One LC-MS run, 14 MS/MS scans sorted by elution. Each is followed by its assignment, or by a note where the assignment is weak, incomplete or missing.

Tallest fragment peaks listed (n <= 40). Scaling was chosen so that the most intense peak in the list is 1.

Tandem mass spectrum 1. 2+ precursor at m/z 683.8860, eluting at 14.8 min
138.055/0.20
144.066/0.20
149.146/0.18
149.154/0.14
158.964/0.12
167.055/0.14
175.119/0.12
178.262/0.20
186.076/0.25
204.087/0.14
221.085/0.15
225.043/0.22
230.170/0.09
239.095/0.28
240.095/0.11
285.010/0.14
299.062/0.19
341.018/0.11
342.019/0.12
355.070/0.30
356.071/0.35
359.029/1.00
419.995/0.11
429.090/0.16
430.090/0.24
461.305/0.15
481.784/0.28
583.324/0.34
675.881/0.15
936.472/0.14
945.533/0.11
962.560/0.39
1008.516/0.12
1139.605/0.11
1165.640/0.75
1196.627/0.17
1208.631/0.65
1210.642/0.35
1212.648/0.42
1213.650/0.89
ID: [Acetyl]-AGRSAVSASSK[TMTpro]
P(correct): 60%
Explained peaks: -

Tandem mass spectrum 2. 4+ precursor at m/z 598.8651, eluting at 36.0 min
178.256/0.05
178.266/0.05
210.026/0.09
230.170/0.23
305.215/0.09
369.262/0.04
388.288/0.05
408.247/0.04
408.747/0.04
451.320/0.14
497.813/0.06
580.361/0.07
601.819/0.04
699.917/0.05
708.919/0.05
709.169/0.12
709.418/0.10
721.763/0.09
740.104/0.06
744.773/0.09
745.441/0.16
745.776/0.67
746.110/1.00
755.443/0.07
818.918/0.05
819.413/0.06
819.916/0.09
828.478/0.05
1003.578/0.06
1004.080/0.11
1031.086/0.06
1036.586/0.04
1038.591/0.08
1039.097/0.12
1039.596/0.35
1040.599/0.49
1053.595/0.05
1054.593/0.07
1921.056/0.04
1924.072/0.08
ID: [TMTpro]-K[TMTpro]QEAEWK[TMTpro]EK[TMTpro]
P(correct): 90%
Mods: a TMTpro tag on the N-terminus, a TMTpro tag on K1, a TMTpro tag on K7 and a TMTpro tag on K9
Formula: C84[13C]28H182N18[15N]8O29
Error: +1.9 ppm
Explained intensity: 9%
Residues the ladder does not order: Q2-E3, A4-K7
Explained peaks:
ion	m/z
cleaved tag	305.215
b1++	369.262
y1	451.320
b3++	497.813
y2	580.361
y6++	699.917

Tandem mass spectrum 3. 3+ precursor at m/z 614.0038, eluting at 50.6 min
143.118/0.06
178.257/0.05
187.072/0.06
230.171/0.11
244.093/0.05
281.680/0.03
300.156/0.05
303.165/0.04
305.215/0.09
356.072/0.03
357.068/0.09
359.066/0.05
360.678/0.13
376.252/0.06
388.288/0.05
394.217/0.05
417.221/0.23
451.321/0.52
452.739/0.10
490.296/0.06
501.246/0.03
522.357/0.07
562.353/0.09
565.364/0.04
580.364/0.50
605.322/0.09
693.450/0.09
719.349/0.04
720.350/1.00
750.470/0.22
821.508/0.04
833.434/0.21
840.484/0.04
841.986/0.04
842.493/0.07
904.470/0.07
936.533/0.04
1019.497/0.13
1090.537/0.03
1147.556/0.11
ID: [TMTpro]-ANDDLADAGLEK[TMTpro]
P(correct): 99%
Mods: a TMTpro tag on the N-terminus and a TMTpro tag on K12
Formula: C66[13C]14H132N16[15N]4O28
Error: +1.3 ppm
Explained intensity: 73%
Residues the ladder does not order: none
Explained peaks:
ion	m/z
AD internal	187.072
DAG internal	244.093
y2-H2O++	281.680
DLA internal	300.156
cleaved tag	305.215
b1	376.252
y1	451.321
b2	490.296
y2-H2O	562.353
y2	580.364
b3	605.322
y3	693.450
b4	720.350
y4	750.470
y5	821.508
b5	833.434
b6	904.470
y6	936.533
b7	1019.497
b8	1090.537
b9	1147.556

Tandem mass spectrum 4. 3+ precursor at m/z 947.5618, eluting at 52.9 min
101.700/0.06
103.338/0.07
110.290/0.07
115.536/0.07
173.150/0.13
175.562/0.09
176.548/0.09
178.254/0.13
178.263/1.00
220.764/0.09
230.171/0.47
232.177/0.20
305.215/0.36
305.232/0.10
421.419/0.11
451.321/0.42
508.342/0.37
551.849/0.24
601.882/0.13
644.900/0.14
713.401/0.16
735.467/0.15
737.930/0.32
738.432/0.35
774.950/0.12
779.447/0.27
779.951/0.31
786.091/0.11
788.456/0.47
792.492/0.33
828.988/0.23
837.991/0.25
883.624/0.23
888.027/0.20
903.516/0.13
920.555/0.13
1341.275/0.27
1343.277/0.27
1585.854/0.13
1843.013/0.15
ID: [TMTpro]-VK[TMTpro]HEVSGETVVFQGGGLGK[TMTpro]
P(correct): 90%
Mods: a TMTpro tag on the N-terminus, a TMTpro tag on K2 and a TMTpro tag on K19
Formula: C109[13C]21H213N27[15N]6O36
Error: +9.1 ppm
Explained intensity: 49%
Residues the ladder does not order: V1-E4, V5-S6, G7-E8, V11-F12, G15-L17
Explained peaks:
ion	m/z
cleaved tag	305.215
y1	451.321
y2	508.342
b4++	551.849
b6++	644.900
y5	735.467
b8++	737.930
b8++ iso1	738.432
b9-H2O++	779.447
b9-H2O++ iso1	779.951
b9++	788.456
y6	792.492
b10-H2O++	828.988
b10++	837.991
y7	920.555

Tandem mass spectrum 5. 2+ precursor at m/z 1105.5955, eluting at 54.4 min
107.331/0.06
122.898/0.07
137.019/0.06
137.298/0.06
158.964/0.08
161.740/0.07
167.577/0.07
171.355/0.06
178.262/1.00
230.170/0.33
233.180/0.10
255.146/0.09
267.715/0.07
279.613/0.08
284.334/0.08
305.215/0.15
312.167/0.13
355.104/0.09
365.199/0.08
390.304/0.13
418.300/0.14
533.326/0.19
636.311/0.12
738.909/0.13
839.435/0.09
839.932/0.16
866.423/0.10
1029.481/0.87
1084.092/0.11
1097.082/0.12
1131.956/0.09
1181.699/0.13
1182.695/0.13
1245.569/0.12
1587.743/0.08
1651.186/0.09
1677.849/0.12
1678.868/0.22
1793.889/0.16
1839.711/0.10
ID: [TMTpro]-IDK[TMTpro]TDYMVGSYGPR
P(correct): 90%
Mods: a TMTpro tag on the N-terminus and a TMTpro tag on K3
Formula: C86[13C]14H158N20[15N]4O29S
Error: +3.0 ppm
Explained intensity: 46%
Residues the ladder does not order: T4-D5, M7-V8, G9-R14
Explained peaks:
ion	m/z
y2-NH3	255.146
cleaved tag	305.215
y3-NH3	312.167
a1	390.304
b1	418.300
b2	533.326
y6	636.311
y12++	839.435
y12++ iso1	839.932
y8	866.423
y9	1029.481
prec-NH3++	1097.082
b5	1181.699
b5 iso1	1182.695
y11	1245.569
y12	1677.849

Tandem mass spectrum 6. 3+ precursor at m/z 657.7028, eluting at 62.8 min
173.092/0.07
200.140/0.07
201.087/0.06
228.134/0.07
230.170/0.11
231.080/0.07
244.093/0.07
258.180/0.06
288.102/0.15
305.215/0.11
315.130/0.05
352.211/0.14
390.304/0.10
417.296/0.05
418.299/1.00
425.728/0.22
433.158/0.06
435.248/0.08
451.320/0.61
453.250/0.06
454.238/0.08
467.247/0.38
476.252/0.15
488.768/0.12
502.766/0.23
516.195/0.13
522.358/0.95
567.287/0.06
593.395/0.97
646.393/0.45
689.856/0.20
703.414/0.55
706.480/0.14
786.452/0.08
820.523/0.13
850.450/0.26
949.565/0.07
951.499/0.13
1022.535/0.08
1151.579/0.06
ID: [TMTpro]-LPMGM[Oxidation]TAENLAAK[TMTpro]
P(correct): 99%
Mods: a TMTpro tag on the N-terminus, oxidation on M5 and a TMTpro tag on K13
Formula: C73[13C]14H149N17[15N]4O25S2
Error: +2.0 ppm
Explained intensity: 73%
Residues the ladder does not order: P2-M3
Explained peaks:
ion	m/z
TA internal	173.092
NL-CO internal	200.140
AE internal	201.087
NL internal	228.134
EN internal	244.093
cleaved tag	305.215
AEN internal	315.130
a1	390.304
b1	418.299
PMGM[Oxidation] internal	433.158
y1	451.320
y2	522.358
y3	593.395
b3	646.393
b4	703.414
y4	706.480
b5-CH4SO	786.452
y5	820.523
b5	850.450
y6	949.565
b6	951.499
b7	1022.535
b8	1151.579

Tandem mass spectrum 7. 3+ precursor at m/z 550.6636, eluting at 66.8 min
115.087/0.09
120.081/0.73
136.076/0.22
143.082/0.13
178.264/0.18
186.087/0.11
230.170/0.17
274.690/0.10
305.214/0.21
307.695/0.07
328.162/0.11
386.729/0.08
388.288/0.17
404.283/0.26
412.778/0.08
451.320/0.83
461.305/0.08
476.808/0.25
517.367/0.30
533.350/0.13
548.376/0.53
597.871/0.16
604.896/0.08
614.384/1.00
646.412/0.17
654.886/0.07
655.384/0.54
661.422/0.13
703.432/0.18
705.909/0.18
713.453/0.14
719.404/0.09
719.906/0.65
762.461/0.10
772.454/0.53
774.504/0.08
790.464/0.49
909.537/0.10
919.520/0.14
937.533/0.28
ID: [TMTpro]-VIEGSFVYK[TMTpro]
P(correct): 99%
Mods: a TMTpro tag on the N-terminus and a TMTpro tag on K9
Formula: C66[13C]14H126N12[15N]4O20
Error: +0.3 ppm
Explained intensity: 57%
Residues the ladder does not order: none
Explained peaks:
ion	m/z
F immonium	120.081
Y immonium	136.076
cleaved tag	305.214
y2++	307.695
b1	404.283
y1	451.320
b2	517.367
y2	614.384
b3	646.412
b4	703.432
y3	713.453
b5-H2O	772.454
b5	790.464
a6	909.537
b6-H2O	919.520
b6	937.533

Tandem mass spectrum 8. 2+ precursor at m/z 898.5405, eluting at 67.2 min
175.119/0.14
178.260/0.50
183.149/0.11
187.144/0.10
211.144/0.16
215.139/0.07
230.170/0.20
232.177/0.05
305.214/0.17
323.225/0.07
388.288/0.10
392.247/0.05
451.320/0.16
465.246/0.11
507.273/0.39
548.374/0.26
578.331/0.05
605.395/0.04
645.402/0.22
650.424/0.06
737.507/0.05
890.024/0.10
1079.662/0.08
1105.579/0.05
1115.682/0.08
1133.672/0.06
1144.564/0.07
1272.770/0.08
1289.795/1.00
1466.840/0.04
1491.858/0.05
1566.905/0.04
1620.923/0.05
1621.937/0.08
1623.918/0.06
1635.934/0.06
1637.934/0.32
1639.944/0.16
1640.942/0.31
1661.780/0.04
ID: [TMTpro]-SDPIMLLK[TMTpro]DR
P(correct): 85%
Mods: a TMTpro tag on the N-terminus and a TMTpro tag on K8
Formula: C67[13C]14H140N16[15N]4O22S
Error: +7.9 ppm
Explained intensity: 40%
Residues the ladder does not order: P3-I4, M5-D9
Explained peaks:
ion	m/z
y1	175.119
cleaved tag	305.214
b1	392.247
b2	507.273
y8++	645.402
prec-NH3++	890.024
y6	1079.662
y8-NH3	1272.770
y8	1289.795
b9	1621.937

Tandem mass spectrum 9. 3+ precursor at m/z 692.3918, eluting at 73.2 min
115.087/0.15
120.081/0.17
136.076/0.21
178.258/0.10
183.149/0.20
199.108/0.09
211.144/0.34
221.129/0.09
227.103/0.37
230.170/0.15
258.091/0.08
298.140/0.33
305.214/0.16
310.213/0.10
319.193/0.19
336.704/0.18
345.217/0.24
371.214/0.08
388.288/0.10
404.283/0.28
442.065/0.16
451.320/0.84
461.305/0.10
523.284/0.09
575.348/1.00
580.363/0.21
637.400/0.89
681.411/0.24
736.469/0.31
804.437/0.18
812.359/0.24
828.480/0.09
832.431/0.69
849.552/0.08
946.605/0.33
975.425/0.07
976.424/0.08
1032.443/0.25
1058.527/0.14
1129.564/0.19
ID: [TMTpro]-VGNPC[Carbamidomethyl]PEAPLVWK[TMTpro]
P(correct): 99%
Mods: a TMTpro tag on the N-terminus, carbamidomethylation on C5 and a TMTpro tag on K13
Formula: C83[13C]14H153N19[15N]4O24S
Error: +0.2 ppm
Explained intensity: 68%
Residues the ladder does not order: P4-C5, P6-E7
Explained peaks:
ion	m/z
PL-CO internal	183.149
PE-CO internal	199.108
PL internal	211.144
PE internal	227.103
PC[Carbamidomethyl] internal	258.091
PEA internal	298.140
cleaved tag	305.214
PLV internal	310.213
b1	404.283
y1	451.320
b2	461.305
b3	575.348
y2	637.400
y3	736.469
a5	804.437
b5	832.431
y4	849.552
y5	946.605
b7	1058.527
b8	1129.564

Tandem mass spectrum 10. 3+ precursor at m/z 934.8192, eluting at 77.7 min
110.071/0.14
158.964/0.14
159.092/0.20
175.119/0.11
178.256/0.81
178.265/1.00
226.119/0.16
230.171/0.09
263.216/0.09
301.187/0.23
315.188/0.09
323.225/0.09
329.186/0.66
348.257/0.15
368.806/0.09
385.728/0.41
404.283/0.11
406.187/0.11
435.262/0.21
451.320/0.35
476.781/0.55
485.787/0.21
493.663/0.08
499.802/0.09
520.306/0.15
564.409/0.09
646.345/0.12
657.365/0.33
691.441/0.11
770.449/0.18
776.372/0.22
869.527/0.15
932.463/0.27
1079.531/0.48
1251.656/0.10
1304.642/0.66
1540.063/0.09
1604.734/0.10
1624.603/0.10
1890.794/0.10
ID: [TMTpro]-TNHLVTVEGGWPQFGVGAEIC[Carbamidomethyl]AR
P(correct): 99%
Mods: a TMTpro tag on the N-terminus and carbamidomethylation on C21
Formula: C118[13C]7H193N33[15N]2O36S
Error: +4.1 ppm
Explained intensity: 53%
Residues the ladder does not order: T1-N2, V7-W11, P12-Q13, G15-V16, G17-I20, C21-A22
Explained peaks:
ion	m/z
H immonium	110.071
W immonium	159.092
y1	175.119
PQ internal	226.119
b3++	329.186
b4++	385.728
y3	406.187
b5++	435.262
b6-H2O++	476.781
b6++	485.787
b2	520.306
b3	657.365
b4	770.449
y7	776.372
y9	932.463
y10	1079.531
y12	1304.642

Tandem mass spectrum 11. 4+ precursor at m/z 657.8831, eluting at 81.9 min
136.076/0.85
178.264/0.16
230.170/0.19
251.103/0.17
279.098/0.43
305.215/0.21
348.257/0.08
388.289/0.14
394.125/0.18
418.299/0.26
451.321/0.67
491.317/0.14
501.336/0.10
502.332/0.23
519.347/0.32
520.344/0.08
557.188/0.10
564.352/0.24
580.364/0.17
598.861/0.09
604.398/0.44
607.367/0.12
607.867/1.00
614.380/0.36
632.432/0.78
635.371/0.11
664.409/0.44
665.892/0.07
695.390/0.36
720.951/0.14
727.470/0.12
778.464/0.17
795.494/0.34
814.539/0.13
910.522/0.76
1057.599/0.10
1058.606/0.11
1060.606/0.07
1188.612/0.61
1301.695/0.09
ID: [TMTpro]-ITLYDYDLLSK[TMTpro]DEK[TMTpro]
P(correct): 99%
Mods: a TMTpro tag on the N-terminus, a TMTpro tag on K11 and a TMTpro tag on K14
Formula: C102[13C]21H197N19[15N]6O36
Error: +5.8 ppm
Explained intensity: 80%
Residues the ladder does not order: none
Explained peaks:
ion	m/z
Y immonium	136.076
YD-CO internal	251.103
YD internal	279.098
cleaved tag	305.215
DYD internal	394.125
b1	418.299
y1	451.321
b2-H2O	501.336
SK[TMTpro]-H2O internal	502.332
b2	519.347
SK[TMTpro] internal	520.344
YDYD internal	557.188
y4++	564.352
y2	580.364
y5-H2O++	598.861
y5++	607.867
b3	632.432
SK[TMTpro]D internal	635.371
y6++	664.409
y3	695.390
y7++	720.951
y8++	778.464
b4	795.494
b5	910.522
b7	1188.612
b8	1301.695

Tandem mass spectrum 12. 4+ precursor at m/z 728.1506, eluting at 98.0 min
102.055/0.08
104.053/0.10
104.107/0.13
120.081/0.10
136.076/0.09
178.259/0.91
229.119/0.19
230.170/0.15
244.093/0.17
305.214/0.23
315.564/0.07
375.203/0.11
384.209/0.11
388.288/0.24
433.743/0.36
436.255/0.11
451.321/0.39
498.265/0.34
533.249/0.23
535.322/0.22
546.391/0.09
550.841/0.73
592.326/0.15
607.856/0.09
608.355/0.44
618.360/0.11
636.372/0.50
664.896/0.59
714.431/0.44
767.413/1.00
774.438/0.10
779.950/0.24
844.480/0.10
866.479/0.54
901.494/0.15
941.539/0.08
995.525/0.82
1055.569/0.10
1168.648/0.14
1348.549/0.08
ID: [TMTpro]-MVTMVEIDQMVIDGC[Carbamidomethyl]K[TMTpro]K[TMTpro]
P(correct): 99%
Mods: a TMTpro tag on the N-terminus, carbamidomethylation on C15, a TMTpro tag on K16 and a TMTpro tag on K17
Formula: C107[13C]21H220N24[15N]6O36S4
Error: +0.6 ppm
Explained intensity: 65%
Residues the ladder does not order: D8-Q9, G14-K16
Explained peaks:
ion	m/z
E immonium	102.055
M immonium	104.053
VE internal	229.119
DQ internal	244.093
cleaved tag	305.214
b1	436.255
y1	451.321
b2	535.322
y4++	550.841
y5++	608.355
b3-H2O	618.360
b3	636.372
y6++	664.896
y7++	714.431
b4	767.413
y8++	779.950
b5	866.479
y10++	901.494
b6	995.525

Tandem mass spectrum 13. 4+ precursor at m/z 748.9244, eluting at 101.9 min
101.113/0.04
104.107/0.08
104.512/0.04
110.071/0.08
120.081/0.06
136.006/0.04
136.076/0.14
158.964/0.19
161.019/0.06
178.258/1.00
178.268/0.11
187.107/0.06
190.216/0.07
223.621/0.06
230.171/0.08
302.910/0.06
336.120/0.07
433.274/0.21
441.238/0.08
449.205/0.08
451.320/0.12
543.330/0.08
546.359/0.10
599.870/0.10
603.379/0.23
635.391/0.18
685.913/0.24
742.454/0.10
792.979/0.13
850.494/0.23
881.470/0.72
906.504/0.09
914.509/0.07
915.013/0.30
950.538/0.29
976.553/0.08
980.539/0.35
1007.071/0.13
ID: [TMTpro]-QIGYDVLAEDTITALLHNNRK[TMTpro]
P(correct): 99%
Mods: a TMTpro tag on the N-terminus and a TMTpro tag on K21
Formula: C120[13C]14H220N32[15N]4O40
Error: +1.5 ppm
Explained intensity: 64%
Residues the ladder does not order: Y4-D5, L16-R20
Explained peaks:
ion	m/z
H immonium	110.071
Y immonium	136.076
GYD internal	336.120
b1	433.274
IGYD internal	449.205
y1	451.320
y6++	543.330
b2	546.359
y7++	599.870
b3	603.379
y8++	635.391
y9++	685.913
y10++	742.454
y11++	792.979
y12++	850.494
b5	881.470
y13-NH3++	906.504
y13++	915.013
y14++	950.538
b6	980.539
y15++	1007.071

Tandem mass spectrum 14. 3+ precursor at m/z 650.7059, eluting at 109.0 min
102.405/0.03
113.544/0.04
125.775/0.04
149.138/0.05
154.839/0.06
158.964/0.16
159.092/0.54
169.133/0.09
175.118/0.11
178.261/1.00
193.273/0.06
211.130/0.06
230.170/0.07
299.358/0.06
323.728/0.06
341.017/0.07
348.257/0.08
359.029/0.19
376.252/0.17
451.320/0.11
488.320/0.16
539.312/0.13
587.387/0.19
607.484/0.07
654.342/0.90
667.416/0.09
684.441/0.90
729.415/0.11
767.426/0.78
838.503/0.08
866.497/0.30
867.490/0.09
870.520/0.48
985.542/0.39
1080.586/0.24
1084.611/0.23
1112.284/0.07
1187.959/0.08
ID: [TMTpro]-AYDLVVDWPVTLVR
P(correct): 99%
Mods: a TMTpro tag on the N-terminus
Formula: C86[13C]7H145N19[15N]2O24
Error: +0.6 ppm
Explained intensity: 69%
Residues the ladder does not order: T11-V13
Explained peaks:
ion	m/z
W immonium	159.092
y1	175.118
a1	348.257
b1	376.252
y4	488.320
b2	539.312
y5	587.387
b3	654.342
y6-NH3	667.416
y6	684.441
b4	767.426
a5	838.503
b5	866.497
y7	870.520
y8	985.542
b7	1080.586
y9	1084.611

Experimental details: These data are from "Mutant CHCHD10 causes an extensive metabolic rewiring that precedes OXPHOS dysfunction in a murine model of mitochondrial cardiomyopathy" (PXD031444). organism=Mus musculus. Experimental condition: material: heart. Proteolysis: trypsin. The fragmentation method was HCD, and the measurements were made on Orbitrap Fusion Lumos.